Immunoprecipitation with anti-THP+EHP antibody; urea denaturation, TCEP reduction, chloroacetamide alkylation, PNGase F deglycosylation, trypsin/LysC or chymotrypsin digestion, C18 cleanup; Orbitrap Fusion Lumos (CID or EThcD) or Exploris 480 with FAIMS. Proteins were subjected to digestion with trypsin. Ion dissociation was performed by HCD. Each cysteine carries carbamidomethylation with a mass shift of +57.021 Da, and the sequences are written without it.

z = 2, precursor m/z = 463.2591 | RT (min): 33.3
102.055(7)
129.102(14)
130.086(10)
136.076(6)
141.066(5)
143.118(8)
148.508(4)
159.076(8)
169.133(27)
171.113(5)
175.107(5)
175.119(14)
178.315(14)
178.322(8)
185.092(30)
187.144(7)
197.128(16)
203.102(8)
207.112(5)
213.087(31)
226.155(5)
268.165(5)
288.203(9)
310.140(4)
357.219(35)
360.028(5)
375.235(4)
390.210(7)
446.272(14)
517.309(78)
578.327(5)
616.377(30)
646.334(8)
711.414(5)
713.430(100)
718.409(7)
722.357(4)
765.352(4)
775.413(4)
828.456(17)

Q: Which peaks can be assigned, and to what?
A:
175.119 y1 +R
288.203 y2 +L
375.235 y3 +S
446.272 y4 +A
517.309 y5 +A
616.377 y6 +V
713.430 y7 +P
357.219 y7^2
828.456 y8 +D
213.087 b2 +PD
310.140 b3 +P
185.092 a2
141.066 int. AS-18
143.118 int. VA-28
159.076 int. AS
169.133 int. PV-28
171.113 int. VA
197.128 int. PV
268.165 int. PVA

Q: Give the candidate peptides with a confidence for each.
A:
* PDPVAASLR - very strong

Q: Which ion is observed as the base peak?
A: Peak at m/z 713.430, assigned y7: the last 7 residues (PVAASLR), charge 1+.

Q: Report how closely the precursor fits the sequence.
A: Theory gives m/z 463.2587; the error is then +0.8 ppm.

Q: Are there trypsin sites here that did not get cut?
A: No site was missed.

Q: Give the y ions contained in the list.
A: y1, y2, y3, y4, y5, y6, y7 and y8.